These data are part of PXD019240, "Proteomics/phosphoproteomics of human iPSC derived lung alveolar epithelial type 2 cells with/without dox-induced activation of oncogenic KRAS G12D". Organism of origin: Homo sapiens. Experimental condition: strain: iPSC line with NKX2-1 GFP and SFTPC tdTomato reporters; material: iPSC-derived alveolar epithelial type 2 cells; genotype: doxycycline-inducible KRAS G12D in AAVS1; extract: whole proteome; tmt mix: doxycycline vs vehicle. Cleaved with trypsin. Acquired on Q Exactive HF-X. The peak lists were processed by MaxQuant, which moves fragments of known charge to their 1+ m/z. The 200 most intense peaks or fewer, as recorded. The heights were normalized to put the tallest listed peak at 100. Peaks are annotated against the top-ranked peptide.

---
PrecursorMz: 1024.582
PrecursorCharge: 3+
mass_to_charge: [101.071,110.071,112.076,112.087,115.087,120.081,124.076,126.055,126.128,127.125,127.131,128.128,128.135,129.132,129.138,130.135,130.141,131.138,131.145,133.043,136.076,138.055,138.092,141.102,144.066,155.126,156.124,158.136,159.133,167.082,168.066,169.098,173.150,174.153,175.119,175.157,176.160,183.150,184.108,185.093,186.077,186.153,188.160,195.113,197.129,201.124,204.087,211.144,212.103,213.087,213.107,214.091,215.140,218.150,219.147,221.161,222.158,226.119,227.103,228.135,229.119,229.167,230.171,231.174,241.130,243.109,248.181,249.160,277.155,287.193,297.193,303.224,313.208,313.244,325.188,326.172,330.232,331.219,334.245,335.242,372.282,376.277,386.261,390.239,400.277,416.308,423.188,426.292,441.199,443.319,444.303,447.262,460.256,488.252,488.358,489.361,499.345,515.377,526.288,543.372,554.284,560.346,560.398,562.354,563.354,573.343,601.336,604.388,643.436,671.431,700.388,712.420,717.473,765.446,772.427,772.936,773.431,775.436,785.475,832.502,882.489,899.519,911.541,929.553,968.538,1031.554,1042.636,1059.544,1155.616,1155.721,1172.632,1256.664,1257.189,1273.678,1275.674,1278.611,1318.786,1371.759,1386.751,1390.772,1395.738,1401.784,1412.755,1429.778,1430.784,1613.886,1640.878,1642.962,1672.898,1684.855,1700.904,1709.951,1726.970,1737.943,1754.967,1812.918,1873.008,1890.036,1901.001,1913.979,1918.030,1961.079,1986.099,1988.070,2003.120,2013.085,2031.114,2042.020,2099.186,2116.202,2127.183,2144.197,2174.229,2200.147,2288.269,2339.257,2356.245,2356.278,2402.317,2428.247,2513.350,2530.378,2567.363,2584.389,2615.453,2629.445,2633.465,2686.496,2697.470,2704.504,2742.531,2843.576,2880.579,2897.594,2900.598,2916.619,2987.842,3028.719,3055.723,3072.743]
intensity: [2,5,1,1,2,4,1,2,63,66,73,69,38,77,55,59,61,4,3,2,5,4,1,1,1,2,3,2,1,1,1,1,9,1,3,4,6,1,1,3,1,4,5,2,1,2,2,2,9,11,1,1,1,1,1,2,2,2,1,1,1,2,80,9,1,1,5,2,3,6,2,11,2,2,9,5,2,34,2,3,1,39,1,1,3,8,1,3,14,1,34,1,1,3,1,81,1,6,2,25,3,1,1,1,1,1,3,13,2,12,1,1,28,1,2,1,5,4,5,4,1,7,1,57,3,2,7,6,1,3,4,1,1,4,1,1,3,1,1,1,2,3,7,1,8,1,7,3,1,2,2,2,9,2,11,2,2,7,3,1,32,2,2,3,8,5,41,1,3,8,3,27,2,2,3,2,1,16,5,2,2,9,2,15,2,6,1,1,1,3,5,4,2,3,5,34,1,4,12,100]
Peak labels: 376.28 (y1 +K(tmt)); 489.36 (y2 +L); 604.39 (y3 +D); 717.47 (y4 +I); 832.50 (y5 +D); 929.55 (y6 +P); 1042.64 (y7 +I); 1155.72 (y8 +L); 1318.79 (y9 +Y); 1642.96 (y12 +PNI); 331.22 (b1 +(tmt)-T); 444.30 (b2 +L); 543.37 (b3 +V); 671.43 (b4 +Q); 785.48 (b5 +N); 899.52 (b6 +N); 1059.54 (b7 +C(cam)); 1172.63 (b8 +L); 1273.68 (b9 +T); 1429.78 (b10 +R); 1640.88 (b12 +PN); 911.54 (y6-H2O); 426.29 (b2-H2O); 882.49 (b6-NH3); 1155.62 (b8-NH3); 1256.66 (b9-NH3); 1412.76 (b10-NH3); 2013.09 (b15-NH3); 303.22 (a1); 416.31 (a2); 515.38 (a3); 643.44 (a4); 1031.55 (a7); 1401.78 (a10); 325.19 (internal PNI); 326.17 (internal IPD); 390.24 (internal IYL); 441.20 (internal PDID); 488.25 (internal PNIY); 554.28 (internal PDIDL); 601.34 (internal PNIYL); 101.07 (imm(Q)); 112.09 (imm(R-NH3)); 133.04 (imm(C(cam))); 136.08 (imm(Y)); 230.17 (tag ion); 126.13 (reporter); 127.13 (reporter); 127.13 (reporter); 128.13 (reporter); 128.14 (reporter); 129.13 (reporter); 129.14 (reporter); 130.14 (reporter); 130.14 (reporter); 131.14 (reporter); 131.15 (reporter); 231.17 (tag ion isotope)
Potential peptides: {"(tmt)-TLVQNNC(cam)LTRPNIYLIPDIDLK(tmt)": "99%"}
Formula: C132[13C]8H233N33[15N]2O39S
Protein: SWI/SNF complex subunit SMARCC1 (SMARCC1, Q92922)
Measured neutral mass: 3070.724 Da
Residues whose order the peaks leave open: P11-N12